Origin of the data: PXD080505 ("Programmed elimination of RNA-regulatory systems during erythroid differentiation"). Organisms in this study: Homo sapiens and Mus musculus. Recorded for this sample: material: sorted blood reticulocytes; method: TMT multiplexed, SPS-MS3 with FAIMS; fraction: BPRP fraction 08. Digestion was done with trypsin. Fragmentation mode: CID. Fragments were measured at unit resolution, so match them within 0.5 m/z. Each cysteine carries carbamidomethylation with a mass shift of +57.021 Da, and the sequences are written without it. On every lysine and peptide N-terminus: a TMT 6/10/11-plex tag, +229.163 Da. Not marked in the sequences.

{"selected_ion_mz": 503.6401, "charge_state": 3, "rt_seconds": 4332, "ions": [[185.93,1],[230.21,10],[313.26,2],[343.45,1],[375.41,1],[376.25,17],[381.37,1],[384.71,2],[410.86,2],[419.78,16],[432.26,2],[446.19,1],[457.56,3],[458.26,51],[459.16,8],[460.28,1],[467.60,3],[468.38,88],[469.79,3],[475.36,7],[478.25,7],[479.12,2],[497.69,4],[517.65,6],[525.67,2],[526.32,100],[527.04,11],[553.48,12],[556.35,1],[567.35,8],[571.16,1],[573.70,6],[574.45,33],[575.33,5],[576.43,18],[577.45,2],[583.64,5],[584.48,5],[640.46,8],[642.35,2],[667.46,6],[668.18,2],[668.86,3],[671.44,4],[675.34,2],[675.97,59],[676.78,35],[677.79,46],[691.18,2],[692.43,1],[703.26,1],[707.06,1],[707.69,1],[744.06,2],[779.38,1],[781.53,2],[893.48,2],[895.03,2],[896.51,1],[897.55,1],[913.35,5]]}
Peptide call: IDLAVGDVVK plus a sodium ion in place of a proton (+21.982 Da), site not determined
Probability correct: 0.90
Other possibilities: none close
Observed mass: 1507.898 Da
Peaks accounted for: y1 (376.25) | y2 (475.36) | y3 (574.45) | y7++ (469.79) | y8++ (526.32) | b2 (458.26) | b7++ (468.38) | b9++ (567.35) | b3-H2O (553.48) | precursor-H2O+++ (497.69) | b2 isotope (459.16) | y3 isotope (575.33)